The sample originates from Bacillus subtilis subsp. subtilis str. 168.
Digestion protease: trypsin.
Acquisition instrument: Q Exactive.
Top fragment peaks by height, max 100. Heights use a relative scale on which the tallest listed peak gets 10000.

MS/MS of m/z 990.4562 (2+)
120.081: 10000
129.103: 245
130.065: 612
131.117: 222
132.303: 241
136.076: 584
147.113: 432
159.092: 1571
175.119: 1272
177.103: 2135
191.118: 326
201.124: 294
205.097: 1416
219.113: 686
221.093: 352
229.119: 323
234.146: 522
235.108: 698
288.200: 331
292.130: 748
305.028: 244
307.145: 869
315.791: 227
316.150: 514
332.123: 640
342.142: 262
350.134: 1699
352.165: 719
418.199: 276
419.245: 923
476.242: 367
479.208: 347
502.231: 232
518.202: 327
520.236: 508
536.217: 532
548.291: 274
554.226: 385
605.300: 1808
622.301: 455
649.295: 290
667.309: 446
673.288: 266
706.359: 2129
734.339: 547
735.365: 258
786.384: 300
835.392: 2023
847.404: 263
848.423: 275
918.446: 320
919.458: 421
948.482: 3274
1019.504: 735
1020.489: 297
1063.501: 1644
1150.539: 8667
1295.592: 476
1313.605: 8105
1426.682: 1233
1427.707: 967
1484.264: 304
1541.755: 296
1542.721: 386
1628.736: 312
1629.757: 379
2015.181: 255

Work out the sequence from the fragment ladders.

For the precursor at m/z 990.4562 in charge state 2+, the neutral mass is 1978.898 Da.

With water plus a proton (19.018) as the starting point, the y ladder from the C-terminus reads:
y1 175.119: +156.101 = R
y2 288.200: +113.081 = L/I
y3 419.245: +131.045 = M
y4 548.291: +129.046 = E
y5 605.300: +57.009 = G
y6 706.359: +101.059 = T
y7 835.392: +129.033 = E
y8 948.482: +113.090 = L/I
y9 1063.501: +115.019 = D
y10 1150.539: +87.038 = S
y11 1313.605: +163.066 = Y
y12 1426.682: +113.077 = L/I
y14 1628.736: +202.054 = possibly D + S
Remainder from the last y ion to MH+: 351.17 = a gap, left open

b series, read from the N-terminus, starting from a proton (1.007):
b2 205.097: +204.090 = possibly F + G
b3 352.165: +147.068 = F
b5 554.226: +202.061 = possibly A + M, or C + V, or D + S
b6 667.309: +113.083 = L/I

What the steps support is [gap 204.090]F[gap 202.061]LYSDLETGEMLR; they leave the rest open. L is written for L/I.

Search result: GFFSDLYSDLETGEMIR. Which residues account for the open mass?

GF weighs 204.090, for the gap of 204.090.
SD weighs 202.059, for the gap of 202.061.
Calculated mass 1978.898 Da; observed 1978.898 Da.

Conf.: 99%
What each peak is:
mz,ion
120.081,imm. F
136.076,imm. Y
175.119,y1+
177.103,a2+
201.124,DL-CO internal
205.097,b2+
229.119,DL internal
235.108,FS internal
288.200,y2+
316.150,SDL internal
332.123,FSD-H2O internal
350.134,FSD internal
352.165,b3+
419.245,y3+
536.217,b5-H2O+
548.291,y4+
554.226,b5+
605.300,y5+
649.295,b6-H2O+
667.309,b6+
706.359,y6+
835.392,y7+
948.482,y8+
1063.501,y9+
1150.539,y10+
1295.592,y11-H2O+
1313.605,y11+
1426.682,y12+
1628.736,y14+